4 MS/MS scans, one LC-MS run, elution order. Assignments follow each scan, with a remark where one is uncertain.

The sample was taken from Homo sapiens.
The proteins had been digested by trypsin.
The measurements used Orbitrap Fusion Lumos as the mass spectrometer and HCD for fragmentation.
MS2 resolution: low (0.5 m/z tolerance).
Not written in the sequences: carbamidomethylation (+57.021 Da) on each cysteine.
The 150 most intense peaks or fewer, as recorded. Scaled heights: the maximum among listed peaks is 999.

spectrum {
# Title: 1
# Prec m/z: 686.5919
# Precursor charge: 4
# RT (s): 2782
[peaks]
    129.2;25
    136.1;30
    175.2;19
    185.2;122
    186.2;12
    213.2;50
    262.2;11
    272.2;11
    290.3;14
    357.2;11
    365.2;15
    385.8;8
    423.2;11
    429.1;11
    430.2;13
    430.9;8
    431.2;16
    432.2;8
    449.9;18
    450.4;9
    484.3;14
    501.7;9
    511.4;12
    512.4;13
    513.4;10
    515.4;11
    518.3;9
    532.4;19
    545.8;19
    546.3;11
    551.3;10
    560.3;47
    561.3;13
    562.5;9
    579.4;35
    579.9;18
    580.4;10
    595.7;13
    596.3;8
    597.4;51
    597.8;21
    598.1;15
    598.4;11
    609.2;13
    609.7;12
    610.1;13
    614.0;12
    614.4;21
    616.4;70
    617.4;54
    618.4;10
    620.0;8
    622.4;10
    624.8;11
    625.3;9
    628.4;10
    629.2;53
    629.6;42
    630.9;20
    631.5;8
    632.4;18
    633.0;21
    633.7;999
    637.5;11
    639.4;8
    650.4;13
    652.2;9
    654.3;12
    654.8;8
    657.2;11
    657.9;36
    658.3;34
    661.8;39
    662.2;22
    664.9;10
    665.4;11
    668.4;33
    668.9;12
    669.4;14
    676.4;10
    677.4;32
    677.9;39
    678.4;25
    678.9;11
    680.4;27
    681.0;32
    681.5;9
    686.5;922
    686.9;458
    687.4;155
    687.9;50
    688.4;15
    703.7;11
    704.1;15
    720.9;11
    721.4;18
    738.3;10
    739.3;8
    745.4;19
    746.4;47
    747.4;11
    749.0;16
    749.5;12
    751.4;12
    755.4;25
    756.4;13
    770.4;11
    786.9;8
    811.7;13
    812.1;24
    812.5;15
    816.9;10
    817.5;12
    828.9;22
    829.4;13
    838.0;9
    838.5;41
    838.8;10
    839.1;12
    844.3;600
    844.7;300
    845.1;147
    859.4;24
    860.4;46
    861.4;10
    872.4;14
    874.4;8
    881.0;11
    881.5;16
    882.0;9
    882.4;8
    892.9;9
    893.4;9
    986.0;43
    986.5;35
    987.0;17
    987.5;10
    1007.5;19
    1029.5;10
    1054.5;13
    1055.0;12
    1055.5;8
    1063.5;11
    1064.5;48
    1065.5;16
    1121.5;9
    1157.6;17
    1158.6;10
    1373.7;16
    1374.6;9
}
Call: VLPGMHHPIQMKPADSEKNNVEDR picked at isotope +1 (99%)
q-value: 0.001
Protein match: Isoform 4 of CUGBP Elav-like family member 1 (CELF1, Q92879-4)
Protein positions: 111-134
Organism: Homo sapiens
Fragment annotation: a2+ (185.2); b2+ (213.2); y5-H2O+ (614.4); y17+++ (657.9); y6+ (746.4); y6+ isotope (747.4); y22+++ (844.3); y17++ (986.0)

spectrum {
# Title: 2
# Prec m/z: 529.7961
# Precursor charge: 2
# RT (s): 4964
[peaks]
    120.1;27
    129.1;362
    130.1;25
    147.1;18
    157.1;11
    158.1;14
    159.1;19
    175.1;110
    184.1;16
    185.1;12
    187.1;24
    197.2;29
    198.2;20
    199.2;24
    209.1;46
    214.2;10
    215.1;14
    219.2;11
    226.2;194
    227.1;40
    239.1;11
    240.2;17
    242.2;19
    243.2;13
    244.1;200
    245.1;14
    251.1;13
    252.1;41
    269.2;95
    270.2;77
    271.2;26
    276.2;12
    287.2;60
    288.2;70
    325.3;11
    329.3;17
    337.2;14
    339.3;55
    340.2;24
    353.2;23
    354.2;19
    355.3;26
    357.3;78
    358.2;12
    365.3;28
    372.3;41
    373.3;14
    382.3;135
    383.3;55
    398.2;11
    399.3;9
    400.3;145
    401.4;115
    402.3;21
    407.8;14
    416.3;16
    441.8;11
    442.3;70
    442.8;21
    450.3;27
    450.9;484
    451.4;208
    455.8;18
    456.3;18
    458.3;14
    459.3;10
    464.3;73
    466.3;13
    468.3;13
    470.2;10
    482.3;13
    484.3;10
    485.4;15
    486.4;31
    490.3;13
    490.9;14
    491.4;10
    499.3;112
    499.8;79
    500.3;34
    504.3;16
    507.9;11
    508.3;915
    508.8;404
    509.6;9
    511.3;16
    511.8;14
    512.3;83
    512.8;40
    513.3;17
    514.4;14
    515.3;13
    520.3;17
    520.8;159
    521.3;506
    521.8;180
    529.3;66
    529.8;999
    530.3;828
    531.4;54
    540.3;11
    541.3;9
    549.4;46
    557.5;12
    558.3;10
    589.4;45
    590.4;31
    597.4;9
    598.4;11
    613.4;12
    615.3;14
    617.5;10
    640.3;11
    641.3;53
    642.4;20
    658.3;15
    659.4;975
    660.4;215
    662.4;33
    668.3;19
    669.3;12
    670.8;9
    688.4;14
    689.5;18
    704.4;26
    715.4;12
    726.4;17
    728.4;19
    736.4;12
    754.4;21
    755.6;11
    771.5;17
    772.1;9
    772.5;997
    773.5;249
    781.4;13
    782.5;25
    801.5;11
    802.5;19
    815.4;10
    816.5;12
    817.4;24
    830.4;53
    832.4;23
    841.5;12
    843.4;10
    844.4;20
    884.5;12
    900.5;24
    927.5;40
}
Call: (carb)-DKLEEILR (85%); alternatively another sequence or form (15%)
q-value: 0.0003
Fragment annotation: y1+ (175.1); b2-H2O+ (269.2); b2+ (287.2); y2+ (288.2); a3+ (372.3); b3-H2O+ (382.3); b3+ (400.3); y3+ (401.4); y3+ isotope (402.3); y7++ (450.9); b4-NH3+ or y4-H2O+ (512.3); p-H2O++ (520.8); y5+ (659.4); y5+ isotope (660.4); b6-NH3+ (754.4); b6-NH3+ isotope (755.6); y6+ (772.5); y6+ isotope (773.5); y7+ (900.5)

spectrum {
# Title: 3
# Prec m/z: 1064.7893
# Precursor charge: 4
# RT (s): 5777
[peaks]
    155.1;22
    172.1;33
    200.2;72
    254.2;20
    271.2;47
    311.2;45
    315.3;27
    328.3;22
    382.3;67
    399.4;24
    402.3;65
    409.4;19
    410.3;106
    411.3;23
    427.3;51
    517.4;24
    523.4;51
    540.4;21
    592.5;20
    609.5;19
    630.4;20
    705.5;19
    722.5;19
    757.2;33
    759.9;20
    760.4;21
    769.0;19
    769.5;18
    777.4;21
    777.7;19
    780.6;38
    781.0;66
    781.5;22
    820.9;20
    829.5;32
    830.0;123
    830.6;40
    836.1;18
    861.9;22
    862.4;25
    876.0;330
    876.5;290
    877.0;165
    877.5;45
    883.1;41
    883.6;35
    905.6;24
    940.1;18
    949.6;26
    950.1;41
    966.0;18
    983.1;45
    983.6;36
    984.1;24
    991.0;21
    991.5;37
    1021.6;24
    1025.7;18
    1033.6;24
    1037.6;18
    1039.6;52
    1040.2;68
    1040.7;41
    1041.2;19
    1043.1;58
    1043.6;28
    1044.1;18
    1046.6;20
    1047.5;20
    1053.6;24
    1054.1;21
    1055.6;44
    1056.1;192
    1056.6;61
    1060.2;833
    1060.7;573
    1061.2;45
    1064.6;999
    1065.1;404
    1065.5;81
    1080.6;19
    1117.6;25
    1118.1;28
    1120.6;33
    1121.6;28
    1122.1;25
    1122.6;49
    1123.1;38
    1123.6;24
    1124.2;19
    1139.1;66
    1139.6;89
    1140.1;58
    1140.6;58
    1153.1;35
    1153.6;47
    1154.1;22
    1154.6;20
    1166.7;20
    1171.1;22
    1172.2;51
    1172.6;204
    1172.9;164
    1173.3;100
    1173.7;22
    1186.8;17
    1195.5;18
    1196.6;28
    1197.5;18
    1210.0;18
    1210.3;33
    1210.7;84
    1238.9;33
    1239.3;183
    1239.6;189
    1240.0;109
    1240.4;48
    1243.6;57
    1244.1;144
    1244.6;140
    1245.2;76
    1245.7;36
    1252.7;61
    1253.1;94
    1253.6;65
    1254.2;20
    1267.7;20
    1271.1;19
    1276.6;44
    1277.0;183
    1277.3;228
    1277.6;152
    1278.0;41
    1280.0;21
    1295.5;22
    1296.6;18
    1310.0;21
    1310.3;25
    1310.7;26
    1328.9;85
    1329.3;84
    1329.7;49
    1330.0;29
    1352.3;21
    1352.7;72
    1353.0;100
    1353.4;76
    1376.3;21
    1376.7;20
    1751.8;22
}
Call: QAAGVISLPVGGNKDKENTGVLHAFPPCEFSQQFLDSPAK picked at isotope +2 (85%); alternatively another sequence or form (15%)
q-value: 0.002
Protein match: RNA-binding protein 15 (RBM15, Q96T37)
Protein positions: 899-938
Organism: Homo sapiens
Fragment annotation: a2+ (172.1); b3+ (271.2); y3+ (315.3); b4+ (328.3); y4+ (402.3); b5-NH3+ or b9-H2O++ (410.3); b5+ (427.3); b6+ (540.4); y6+ (630.4); y7+ (777.4); y15++ (876.0); y8+ (905.6); p-H2O++++ (1060.2); y10+ (1120.6); y10+ isotope (1121.6); y32+++ (1172.6); b25-NH3++ or b25-H2O++ (1244.1); b25++ (1253.1); y11+ (1267.7); y35+++ (1277.0); y37+++ (1328.9); y38+++ (1352.7)

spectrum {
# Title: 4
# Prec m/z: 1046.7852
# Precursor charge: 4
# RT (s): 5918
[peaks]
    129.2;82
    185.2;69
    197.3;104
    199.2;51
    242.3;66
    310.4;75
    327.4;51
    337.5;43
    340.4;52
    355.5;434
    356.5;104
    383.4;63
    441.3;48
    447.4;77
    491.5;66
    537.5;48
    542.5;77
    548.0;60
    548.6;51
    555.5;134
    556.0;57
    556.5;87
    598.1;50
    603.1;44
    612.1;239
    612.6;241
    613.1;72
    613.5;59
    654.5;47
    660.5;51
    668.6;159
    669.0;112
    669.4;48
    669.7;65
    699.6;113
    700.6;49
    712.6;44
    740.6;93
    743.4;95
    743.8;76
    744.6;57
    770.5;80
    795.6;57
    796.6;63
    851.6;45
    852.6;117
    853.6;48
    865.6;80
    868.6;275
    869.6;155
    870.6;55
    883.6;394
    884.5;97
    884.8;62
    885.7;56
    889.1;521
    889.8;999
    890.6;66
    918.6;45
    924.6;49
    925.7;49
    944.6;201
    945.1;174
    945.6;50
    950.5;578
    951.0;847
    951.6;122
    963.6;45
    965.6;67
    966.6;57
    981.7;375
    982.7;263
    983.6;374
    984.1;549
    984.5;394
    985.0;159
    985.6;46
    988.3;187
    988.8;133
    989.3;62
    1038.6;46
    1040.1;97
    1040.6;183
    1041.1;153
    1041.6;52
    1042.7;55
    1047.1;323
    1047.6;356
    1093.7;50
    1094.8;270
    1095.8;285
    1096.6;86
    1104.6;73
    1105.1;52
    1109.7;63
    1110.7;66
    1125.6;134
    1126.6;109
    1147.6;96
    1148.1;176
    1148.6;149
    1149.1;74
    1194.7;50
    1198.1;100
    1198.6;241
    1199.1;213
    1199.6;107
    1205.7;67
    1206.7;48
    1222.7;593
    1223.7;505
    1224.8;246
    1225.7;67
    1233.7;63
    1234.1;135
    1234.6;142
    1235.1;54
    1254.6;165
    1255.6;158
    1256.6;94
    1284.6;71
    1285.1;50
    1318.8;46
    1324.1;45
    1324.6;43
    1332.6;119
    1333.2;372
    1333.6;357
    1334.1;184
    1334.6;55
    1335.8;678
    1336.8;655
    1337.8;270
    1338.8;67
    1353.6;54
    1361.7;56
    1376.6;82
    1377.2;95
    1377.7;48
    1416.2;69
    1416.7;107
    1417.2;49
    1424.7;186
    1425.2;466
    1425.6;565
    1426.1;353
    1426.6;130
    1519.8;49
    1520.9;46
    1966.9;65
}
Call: KIIPTLEEGLQLPSPTATSQ(deam)LPLESDAVECLNYQHYK (15%); alternatively KIIPTLEEGLQLPSPTATSQLPLESDAVECLN(deam)YQHYK (10%); alternatively KIIPTLEEGLQLPSPTATSQLPLESDAVECLNYQ(deam)HYK (5%); alternatively another sequence or form (70%)
Localization is not certain.
Fragment annotation, assuming the first: y1-H2O+ (129.2); b2+ (242.3); y2+ (310.4); a3+ (327.4); b3+ (355.5); b3+ isotope (356.5); y3+ (447.4); b9++ (491.5); b10++ (548.0); b11++ (612.1); b12++ (668.6); y12++ (770.5); b7+ (795.6); y6+ (852.6); y6+ isotope (853.6); b8+ (924.6); y25+++ (950.5); b9-H2O+ (963.6); y7+ (965.6); b9+ (981.7); b9+ isotope (982.7); y16++ (983.6); y26+++ (988.3); y17++ (1040.1); b10+ (1094.8); y18-H2O++ (1095.8); y18++ (1104.6); y8+ (1125.6); y8+ isotope (1126.6); y19++ (1148.1); y20++ (1198.6); b11+ (1222.7); b11+ isotope (1223.7); y21++ (1234.1); y9+ (1254.6); y9+ isotope (1255.6); y22++ (1284.6); b12-NH3+ (1318.8); y23++ (1333.2); b12+ (1335.8); b12+ isotope (1336.8); y10+ (1353.6); y24++ (1376.6); y11+ (1424.7); y25++ (1425.6); b14+ (1519.8); b14+ isotope (1520.9)